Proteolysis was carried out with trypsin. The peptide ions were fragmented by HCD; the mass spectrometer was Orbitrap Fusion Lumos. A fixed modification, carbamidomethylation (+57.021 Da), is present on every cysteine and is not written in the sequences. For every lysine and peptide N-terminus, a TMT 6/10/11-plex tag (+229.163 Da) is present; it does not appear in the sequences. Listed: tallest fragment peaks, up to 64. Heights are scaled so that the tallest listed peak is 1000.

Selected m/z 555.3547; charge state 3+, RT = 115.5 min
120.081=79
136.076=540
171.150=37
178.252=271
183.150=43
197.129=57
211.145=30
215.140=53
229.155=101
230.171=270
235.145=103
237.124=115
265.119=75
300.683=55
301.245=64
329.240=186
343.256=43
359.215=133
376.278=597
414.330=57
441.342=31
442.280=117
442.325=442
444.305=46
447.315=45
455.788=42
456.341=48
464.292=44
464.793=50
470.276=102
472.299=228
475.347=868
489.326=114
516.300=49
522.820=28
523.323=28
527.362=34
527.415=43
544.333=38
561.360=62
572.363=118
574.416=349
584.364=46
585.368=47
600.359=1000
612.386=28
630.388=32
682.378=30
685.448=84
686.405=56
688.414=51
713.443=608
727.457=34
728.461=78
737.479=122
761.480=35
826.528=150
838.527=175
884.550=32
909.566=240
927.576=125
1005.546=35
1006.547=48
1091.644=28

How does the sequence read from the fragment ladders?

Precursor record: m/z 555.3547 | charge 3+ | neutral mass 1663.042 Da.

y series read C-terminus first; origin at water plus a proton (19.018):
y1 376.278: +357.260 = K(+229.16)
y2 475.347: +99.069 = V
y3 574.416: +99.069 = V
y4 737.479: +163.063 = Y
y5 838.527: +101.048 = T
From the end of the y ladder to the whole peptide (MH+): 825.52 = an unassigned stretch

b-ion ladder, read starting at the N-terminus, from a single proton (1.007):
b1 359.215: +358.208 = E with the terminal +229.16
b2 472.299: +113.084 = L/I
b3 600.359: +128.060 = Q
b4 713.443: +113.084 = L/I
b5 826.528: +113.085 = L/I
b6 927.576: +101.048 = T

ELQILTYVVK, calculated mass 1663.033 Da, is the peptide that was matched. The masses do not tell L from I, so that choice is not read from the ladders.

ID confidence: 0.99
Marked peaks: imm. Y 136.076 | int. LT-H2O 197.129 | int. LT 215.140 | intact tag 230.171 | int. TY-CO 237.124 | int. TY 265.119 | b1 359.215 | y1 376.278 | a2 444.305 | b2 472.299 | y2 475.347 | a3 572.363 | y3 574.416 | b3 600.359 | a4 685.448 | b4 713.443 | y4 737.479 | b5 826.528 | y5 838.527 | b6-H2O 909.566 | b6 927.576